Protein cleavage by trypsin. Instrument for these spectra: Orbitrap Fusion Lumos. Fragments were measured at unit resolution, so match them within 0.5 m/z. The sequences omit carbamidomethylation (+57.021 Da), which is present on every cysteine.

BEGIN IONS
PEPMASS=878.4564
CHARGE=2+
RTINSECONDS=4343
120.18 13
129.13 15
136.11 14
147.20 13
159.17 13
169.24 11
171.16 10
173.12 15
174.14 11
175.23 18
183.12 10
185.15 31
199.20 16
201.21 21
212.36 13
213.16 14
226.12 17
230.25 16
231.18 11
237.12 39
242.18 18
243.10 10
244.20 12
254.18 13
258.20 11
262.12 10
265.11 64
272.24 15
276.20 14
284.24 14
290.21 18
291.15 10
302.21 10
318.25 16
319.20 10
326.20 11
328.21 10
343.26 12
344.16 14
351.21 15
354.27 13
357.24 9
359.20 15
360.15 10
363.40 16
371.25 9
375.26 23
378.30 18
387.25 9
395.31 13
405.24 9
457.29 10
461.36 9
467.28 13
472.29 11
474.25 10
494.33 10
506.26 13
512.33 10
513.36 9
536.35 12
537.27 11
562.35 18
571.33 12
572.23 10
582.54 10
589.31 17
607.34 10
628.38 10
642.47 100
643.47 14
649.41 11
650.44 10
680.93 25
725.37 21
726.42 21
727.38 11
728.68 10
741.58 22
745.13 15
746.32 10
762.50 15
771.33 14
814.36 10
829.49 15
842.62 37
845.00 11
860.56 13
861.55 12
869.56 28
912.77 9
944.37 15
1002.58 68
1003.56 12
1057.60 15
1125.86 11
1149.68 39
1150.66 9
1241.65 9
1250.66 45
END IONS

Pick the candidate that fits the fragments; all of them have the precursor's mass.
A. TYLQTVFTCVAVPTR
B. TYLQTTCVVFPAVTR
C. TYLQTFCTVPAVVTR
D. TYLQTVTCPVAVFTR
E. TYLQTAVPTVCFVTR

C. How many b and y ions match? 11 for A, 11 for B, 16 for C, 10 for D and 10 for E.

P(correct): 99%
Interpreted peaks: [(642.47, "y6"), (1002.58, "y9"), (265.11, "b2"), (1250.66, "y11"), (237.12, "a2"), (1149.68, "y10"), (842.62, "y8"), (869.56, "prec-H2O^2+"), (375.26, "y3"), (741.58, "y7"), (726.42, "a6"), (175.23, "y1"), (378.30, "b3"), (589.31, "b5-H2O"), (276.20, "y2"), (136.11, "immonium Y"), (643.47, "y6 13C"), (120.18, "immonium F"), (506.26, "b4"), (1003.56, "y9 13C"), (258.20, "y2-H2O"), (607.34, "b5"), (474.25, "y4"), (1150.66, "y10 13C")]